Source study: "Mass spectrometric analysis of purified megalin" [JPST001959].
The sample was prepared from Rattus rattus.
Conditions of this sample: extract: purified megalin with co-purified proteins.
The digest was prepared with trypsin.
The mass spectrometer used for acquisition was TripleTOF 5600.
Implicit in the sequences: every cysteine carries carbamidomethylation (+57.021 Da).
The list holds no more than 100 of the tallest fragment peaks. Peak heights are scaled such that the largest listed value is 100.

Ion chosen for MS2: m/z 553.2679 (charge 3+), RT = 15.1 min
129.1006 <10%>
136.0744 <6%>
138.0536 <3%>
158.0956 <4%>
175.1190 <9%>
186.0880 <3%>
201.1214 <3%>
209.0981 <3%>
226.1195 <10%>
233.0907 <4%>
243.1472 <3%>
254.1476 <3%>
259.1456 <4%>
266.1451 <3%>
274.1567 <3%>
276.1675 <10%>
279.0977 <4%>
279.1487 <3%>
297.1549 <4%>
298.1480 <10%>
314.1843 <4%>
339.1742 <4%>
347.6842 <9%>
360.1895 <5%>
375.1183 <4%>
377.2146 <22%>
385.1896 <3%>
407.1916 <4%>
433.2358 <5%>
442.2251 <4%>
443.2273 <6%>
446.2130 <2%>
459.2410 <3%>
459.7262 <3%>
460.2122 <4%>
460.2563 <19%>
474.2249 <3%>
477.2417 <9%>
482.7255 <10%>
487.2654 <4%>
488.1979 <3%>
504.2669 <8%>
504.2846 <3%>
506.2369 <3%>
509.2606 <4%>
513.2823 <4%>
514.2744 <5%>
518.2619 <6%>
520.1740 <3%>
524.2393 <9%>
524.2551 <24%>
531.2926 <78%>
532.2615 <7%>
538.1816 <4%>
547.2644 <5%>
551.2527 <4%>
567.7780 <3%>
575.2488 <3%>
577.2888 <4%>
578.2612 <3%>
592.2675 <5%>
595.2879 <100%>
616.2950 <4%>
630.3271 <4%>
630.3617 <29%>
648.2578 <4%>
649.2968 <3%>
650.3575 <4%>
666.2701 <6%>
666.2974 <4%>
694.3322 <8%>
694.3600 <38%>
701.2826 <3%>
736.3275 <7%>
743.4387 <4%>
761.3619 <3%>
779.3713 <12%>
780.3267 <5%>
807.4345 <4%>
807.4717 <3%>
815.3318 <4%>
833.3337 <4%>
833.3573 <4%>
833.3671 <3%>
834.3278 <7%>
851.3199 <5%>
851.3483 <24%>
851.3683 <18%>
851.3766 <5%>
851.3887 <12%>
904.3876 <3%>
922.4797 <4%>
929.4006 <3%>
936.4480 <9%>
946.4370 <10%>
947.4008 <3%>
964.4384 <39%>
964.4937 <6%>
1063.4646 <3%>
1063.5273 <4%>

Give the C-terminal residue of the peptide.
R, arginine.

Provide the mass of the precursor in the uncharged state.
A neutral mass of 1656.782 Da follows from (m/z − 1.00728) × 3.

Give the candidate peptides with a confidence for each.
ANKYDGSDLVAM[Oxidation]TTR
Conf.: very strong, 99%
Close rivals: none in contention

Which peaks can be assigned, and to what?
y1: 175.1190
y2: 276.1675
y3: 377.2146
y4: 524.2551
y5: 595.2879
y5++: 298.1480
y6: 694.3600
y6++: 347.6842
y7: 807.4345
y8: 922.4797
b2: 186.0880
b3: 314.1843
b4: 477.2417
b5: 592.2675
b6: 649.2968
b7: 736.3275
b8: 851.3483
b9: 964.4384
b9++: 482.7255
b10++: 532.2615
b11++: 567.7780
y3-NH3: 360.1895
y4-CH4SO: 460.2563
y4-H2O: 506.2369
y5-CH4SO: 531.2926
y5-NH3: 578.2612
y6-CH4SO: 630.3617
y6-NH3++: 339.1742
y7-CH4SO: 743.4387
b3-NH3: 297.1549
b4-H2O: 459.2410
b4-NH3: 460.2122
b5-NH3: 575.2488
b8-H2O: 833.3337
b8-NH3: 834.3278
b9-H2O: 946.4370
b9-NH3: 947.4008
a9: 936.4480
precursor-H2O+++: 547.2644
internal-NK: 243.1472
internal-YD: 279.0977
internal-DGSD: 375.1183
internal-KYD: 407.1916
immonium Y: 136.0744

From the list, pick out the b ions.
b2, b3, b4, b5, b6, b7, b8, b9, b10 and b11.

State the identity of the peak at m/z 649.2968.
That's b6 at m/z 649.2968, in other words the first 6 residues (ANKYDG), charge 1+.

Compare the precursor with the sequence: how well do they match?
Computed m/z 553.2665, giving +2.5 ppm error.